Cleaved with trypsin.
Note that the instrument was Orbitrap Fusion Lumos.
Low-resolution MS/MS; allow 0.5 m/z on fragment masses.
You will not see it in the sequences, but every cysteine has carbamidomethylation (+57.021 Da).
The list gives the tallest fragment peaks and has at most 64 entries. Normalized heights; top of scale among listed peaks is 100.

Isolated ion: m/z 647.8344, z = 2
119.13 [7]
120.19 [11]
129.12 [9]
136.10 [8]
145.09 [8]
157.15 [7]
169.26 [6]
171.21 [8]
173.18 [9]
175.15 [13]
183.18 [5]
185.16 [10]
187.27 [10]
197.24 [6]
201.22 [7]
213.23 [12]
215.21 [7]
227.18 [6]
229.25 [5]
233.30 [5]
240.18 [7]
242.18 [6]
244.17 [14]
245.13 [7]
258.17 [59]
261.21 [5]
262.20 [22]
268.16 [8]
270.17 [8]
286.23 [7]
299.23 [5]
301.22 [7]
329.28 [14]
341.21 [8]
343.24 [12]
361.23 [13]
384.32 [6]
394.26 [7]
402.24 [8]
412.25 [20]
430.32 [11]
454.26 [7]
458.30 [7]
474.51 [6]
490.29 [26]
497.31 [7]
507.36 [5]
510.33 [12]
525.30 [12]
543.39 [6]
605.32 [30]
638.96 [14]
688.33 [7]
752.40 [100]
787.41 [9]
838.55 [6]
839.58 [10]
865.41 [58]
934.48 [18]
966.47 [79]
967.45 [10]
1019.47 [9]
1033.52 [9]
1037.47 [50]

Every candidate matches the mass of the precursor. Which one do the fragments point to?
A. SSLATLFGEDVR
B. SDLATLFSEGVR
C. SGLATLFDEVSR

SGLATLFDEVSR, choice C.

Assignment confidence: high, 99%
Explained peaks:
175.15	y1
262.20	y2
361.23	y3
490.29	y4
605.32	y5
752.40	y6
865.41	y7
966.47	y8
1037.47	y9
145.09	b2
258.17	b3
329.28	b4
430.32	b5
543.39	b6
934.48	b9
1033.52	b10
157.15	y1-H2O
244.17	y2-H2O
343.24	y3-H2O
1019.47	y9-H2O
510.33	y9-H2O²⁺
240.18	b3-H2O
412.25	b5-H2O
525.30	b6-H2O
787.41	b8-H2O
301.22	a4
402.24	a5
638.96	precursor-H2O²⁺
120.19	imm(F)
967.45	y8+i